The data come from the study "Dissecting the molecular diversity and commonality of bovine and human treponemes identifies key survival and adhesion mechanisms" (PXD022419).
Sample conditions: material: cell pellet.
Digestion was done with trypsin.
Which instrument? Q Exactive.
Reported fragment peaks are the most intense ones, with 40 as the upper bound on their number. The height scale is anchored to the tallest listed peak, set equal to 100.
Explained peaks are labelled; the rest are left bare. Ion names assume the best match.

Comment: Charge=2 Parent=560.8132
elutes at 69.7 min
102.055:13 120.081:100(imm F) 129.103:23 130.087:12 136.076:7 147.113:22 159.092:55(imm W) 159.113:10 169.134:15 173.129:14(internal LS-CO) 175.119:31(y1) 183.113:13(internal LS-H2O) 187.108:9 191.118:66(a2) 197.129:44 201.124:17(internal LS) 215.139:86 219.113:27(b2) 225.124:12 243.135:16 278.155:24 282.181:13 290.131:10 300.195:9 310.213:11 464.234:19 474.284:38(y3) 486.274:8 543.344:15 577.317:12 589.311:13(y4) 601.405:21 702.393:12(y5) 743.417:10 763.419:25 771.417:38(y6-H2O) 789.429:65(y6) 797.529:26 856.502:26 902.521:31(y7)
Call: AFLSIDWIR
ID confidence: very high
Monoisotopic mass: 1119.6077 Da
Explained intensity: 51%
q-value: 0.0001
Neutral mass: 1119.612 Da